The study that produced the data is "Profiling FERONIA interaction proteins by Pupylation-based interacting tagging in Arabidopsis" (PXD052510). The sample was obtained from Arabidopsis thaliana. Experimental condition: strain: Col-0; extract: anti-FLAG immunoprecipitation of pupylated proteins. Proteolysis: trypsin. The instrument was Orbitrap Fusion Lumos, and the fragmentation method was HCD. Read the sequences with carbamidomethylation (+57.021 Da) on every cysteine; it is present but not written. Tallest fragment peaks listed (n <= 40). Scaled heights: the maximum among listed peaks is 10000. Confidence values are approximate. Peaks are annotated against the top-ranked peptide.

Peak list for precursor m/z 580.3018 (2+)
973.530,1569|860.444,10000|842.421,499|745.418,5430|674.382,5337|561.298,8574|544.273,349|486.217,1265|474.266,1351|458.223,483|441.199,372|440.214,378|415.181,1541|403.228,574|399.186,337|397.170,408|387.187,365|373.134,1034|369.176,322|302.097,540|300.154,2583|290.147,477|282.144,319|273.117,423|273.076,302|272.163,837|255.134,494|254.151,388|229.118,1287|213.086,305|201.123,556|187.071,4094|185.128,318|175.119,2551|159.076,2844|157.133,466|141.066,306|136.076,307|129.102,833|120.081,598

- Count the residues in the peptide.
  A total of 11 residues.

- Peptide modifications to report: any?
  No, none.

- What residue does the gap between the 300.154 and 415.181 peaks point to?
  Gap of 115.027 observed, consistent with residue mass 115.027 for aspartate (D).

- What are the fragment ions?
  y1 +R (175.12) | y2 +D (290.15) | y3 +L (403.23) | y4 +A (474.27) | y5 +S (561.30) | y6 +I (674.38) | y7 +A (745.42) | y8 +D (860.44) | y9 +L (973.53) | b2 +DA (187.07) | b3 +L (300.15) | b4 +D (415.18) | b5 +A (486.22) | y2-NH3 (273.12) | y5-NH3 (544.27) | b3-H2O (282.14) | b4-H2O (397.17) | a2 (159.08) | a3 (272.16) | a4 (387.19) | a5 (458.22) | int. AL-CO (157.13) | int. AL (185.13) | int. IS (201.12) | int. LD (229.12)

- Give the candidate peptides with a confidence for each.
  1. DALDAISALDR | high

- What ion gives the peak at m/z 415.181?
  You are looking at b4 at m/z 415.181, which corresponds to the first 4 residues (DALD), charge 1+.

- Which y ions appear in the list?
  y1, y2, y3, y4, y5, y6, y7, y8 and y9.

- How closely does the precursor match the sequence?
  m/z (calc) = 580.3013; error = +0.8 ppm.